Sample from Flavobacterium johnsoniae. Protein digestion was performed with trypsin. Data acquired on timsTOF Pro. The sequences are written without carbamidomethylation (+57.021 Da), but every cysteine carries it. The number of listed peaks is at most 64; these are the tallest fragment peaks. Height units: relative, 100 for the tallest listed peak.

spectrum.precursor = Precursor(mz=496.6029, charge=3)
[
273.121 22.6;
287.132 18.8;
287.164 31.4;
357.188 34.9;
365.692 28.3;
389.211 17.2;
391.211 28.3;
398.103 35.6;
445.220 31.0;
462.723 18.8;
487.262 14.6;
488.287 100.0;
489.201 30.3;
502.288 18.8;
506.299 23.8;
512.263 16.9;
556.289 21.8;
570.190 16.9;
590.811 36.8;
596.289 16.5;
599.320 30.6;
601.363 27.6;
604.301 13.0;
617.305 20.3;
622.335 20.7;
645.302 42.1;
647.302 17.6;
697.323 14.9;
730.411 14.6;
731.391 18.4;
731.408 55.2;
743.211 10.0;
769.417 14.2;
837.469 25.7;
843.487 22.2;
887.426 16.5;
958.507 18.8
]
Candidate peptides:
* YKTHDIEIVVDR (99%)
Theoretical neutral mass: 1486.7780 Da
Matched intensity: 38%
Cleavages seen: 6 of 11
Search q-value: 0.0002
Order not fixed by the main ion series: Y1-H4, V10-R12
Peak labels:
y2-NH3: 273.121
y3: 389.211
y4: 488.287
b4-H2O: 512.263
b10-H2O++: 590.811
y5: 601.363
a5: 617.305
b5: 645.302
y6: 730.411
y7: 843.487
b7: 887.426
y8: 958.507